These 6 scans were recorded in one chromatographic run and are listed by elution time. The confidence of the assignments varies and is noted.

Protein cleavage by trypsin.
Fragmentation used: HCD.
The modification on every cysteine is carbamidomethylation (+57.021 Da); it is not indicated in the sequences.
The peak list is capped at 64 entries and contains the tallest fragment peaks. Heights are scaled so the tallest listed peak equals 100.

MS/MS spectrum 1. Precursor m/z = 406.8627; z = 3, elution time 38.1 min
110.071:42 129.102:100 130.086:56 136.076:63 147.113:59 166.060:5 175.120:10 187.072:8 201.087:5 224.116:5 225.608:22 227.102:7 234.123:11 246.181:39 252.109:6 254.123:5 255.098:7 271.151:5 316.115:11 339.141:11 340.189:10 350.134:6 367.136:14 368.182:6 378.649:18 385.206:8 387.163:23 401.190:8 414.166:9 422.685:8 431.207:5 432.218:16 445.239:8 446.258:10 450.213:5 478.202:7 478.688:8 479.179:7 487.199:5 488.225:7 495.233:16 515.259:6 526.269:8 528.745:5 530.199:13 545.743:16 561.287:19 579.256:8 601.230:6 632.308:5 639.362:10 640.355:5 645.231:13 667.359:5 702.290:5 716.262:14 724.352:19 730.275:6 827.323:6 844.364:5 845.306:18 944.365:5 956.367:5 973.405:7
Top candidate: ASAM(ox)PDSPAEVK (confidence 65%)
Ions assigned:
ion	m/z
y1-H2O	129.102
y1	147.113
y1-NH3	130.086
y2	246.181
y9^2+	495.233
y4	446.258
p-NH3^3+	401.190

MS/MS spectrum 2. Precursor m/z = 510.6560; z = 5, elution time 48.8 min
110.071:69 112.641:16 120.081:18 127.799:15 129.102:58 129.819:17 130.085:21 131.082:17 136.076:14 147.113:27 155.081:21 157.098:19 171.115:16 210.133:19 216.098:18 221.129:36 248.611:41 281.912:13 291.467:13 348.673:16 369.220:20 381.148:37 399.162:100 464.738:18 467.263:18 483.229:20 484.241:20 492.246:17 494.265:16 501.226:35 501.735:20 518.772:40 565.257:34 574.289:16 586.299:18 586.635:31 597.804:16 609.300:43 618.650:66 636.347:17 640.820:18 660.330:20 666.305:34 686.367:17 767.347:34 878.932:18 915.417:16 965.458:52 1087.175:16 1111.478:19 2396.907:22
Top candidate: HSSSPLSPGGPTHLTKPTTTSSSER (confidence 90%)
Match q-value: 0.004
Order not shown by the fragments: H1-S4, G9-L14, T15-K16, P17-T18, S21-R25
Ions assigned:
ion	m/z
b4	399.162
imm H	110.071
y18^3+	618.650
y9	965.458
b6	609.300
b5^2+	248.611
b4-H2O	381.148
y5	565.257
y6	666.305
y7	767.347
y17^3+ isotope	586.635
internal PG	155.081
y9^2+	483.229
y17^3+	586.299
y17^2+	878.932
b7^2+	348.673
y11^2+	597.804

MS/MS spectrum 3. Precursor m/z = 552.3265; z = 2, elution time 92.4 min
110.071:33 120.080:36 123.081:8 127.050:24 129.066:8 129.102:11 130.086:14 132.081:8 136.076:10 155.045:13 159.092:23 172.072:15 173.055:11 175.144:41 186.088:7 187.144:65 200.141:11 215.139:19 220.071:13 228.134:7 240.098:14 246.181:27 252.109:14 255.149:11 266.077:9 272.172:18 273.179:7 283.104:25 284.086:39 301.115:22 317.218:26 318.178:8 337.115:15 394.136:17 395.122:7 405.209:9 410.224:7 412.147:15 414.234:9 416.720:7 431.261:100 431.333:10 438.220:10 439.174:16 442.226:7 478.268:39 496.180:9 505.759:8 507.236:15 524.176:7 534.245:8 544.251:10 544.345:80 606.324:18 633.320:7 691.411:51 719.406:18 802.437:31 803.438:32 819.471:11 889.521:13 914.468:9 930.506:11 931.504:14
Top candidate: TIGIIGAPFSK (confidence 70%)
Ions assigned:
ion	m/z
a2	187.144
y4	478.268
imm F	120.080
b2	215.139
y6	606.324
y7	719.406
y1-NH3	130.086
y9	889.521
y1-H2O	129.102

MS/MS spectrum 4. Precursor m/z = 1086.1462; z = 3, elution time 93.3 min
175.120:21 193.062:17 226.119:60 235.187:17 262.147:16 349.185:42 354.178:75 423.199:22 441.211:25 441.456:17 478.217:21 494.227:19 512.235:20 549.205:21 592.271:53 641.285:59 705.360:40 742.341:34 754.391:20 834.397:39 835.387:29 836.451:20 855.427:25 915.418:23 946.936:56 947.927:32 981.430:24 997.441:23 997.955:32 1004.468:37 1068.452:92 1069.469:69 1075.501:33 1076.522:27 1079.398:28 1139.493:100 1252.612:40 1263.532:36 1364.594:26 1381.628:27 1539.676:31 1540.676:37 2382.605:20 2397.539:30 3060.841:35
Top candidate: SM(ox)ANEANSEEAITPQQSAELASM(ox)ELNESSR (confidence 99%)
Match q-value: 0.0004
Order not shown by the fragments: S1-E5, A6-E10, A11-I12, P14-Q16, S17-A18, E19-L20
Ions assigned:
ion	m/z
y10	1139.493
y9	1068.452
internal PQQ	354.178
internal PQ	226.119
y17^2+	946.936
y5	592.271
y3	349.185
y6	705.360
y7	834.397
y9-CH4SO	1004.468
y14 isotope	1540.676
b12	1263.532
y10-CH4SO	1075.501
y14	1539.676
b10	1079.398
y12	1381.628
y12-NH3	1364.594
internal PQQS	441.211
y8	981.430
y18^2+	997.441
y1	175.120
b5	549.205
y4	478.217
y2	262.147

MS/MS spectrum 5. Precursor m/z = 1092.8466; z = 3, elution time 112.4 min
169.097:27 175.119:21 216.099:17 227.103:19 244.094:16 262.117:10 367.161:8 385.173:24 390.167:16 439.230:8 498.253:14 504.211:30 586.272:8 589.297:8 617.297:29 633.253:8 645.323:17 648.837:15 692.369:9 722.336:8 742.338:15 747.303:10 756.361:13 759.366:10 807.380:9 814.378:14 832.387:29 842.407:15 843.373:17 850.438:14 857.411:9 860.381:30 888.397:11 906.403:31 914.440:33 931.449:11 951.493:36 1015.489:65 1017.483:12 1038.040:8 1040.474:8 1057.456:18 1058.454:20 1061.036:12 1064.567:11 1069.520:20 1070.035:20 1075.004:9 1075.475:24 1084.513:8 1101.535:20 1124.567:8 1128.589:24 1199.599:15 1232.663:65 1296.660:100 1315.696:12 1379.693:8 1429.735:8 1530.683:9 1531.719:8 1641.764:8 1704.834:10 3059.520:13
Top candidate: NEPEYNISQPGTEIFNM(ox)PAITGTGLM(ox)TYR (confidence 98%)
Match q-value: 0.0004
Order not shown by the fragments: N1-E2, P3-Y5, S8-Q9, P10-I14, F15-M17, G24-L25, T27-Y28
Ions assigned:
ion	m/z
y12	1296.660
y12-CH4SO	1232.663
y9	1015.489
y9-CH4SO	951.493
y8	914.440
b7	860.381
internal PEYN	504.211
internal PEYNI	617.297
a7	832.387
internal PA	169.097
b9	1075.475
y10	1128.589
internal PGTE	385.173
y1	175.119
b9-NH3	1058.454
y20^2+	1101.535
internal EP	227.103
b9-H2O	1057.456
internal PGTEIF	645.323
a2	216.099
internal PEY	390.167
b2	244.094
y12^2+	648.837
y11	1199.599
y8-CH4SO	850.438
y6	756.361
b6	747.303
internal FN	262.117
y15	1704.834
y7	857.411
y4	586.272
b5	633.253
y3	439.230

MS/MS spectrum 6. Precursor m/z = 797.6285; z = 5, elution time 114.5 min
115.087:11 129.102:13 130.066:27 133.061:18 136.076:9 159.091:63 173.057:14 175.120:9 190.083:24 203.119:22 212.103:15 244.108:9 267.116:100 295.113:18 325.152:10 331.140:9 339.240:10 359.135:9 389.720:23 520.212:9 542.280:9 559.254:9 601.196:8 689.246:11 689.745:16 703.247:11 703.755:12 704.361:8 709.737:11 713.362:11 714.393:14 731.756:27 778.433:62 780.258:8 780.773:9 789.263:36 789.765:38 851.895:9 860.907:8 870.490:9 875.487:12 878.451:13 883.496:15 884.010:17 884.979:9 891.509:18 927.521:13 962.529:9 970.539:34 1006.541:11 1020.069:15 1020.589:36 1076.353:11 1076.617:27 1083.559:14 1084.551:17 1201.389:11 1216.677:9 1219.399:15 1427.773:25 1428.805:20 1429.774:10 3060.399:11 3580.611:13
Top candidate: M(ox)FPMDSKPSLLNPTGSILVSSPLKPNPLDLPQLQHR (confidence 80%) / MFPM(ox)DSKPSLLNPTGSILVSSPLKPNPLDLPQLQHR (confidence 5%)
Ions assigned under the best match:
ion	m/z
a2	267.116
y6	778.433
y17^2+	970.539
y19^2+	1076.617
y12	1427.773
y6^2+	389.720
b2	295.113
y7	891.509
y15^2+	883.496
y18^2+	1020.069
y12^2+	714.393
y8	1006.541
internal PLK	339.240
b16-NH3^2+	851.895
y1	175.120
internal PMDSK	559.254
y10	1216.677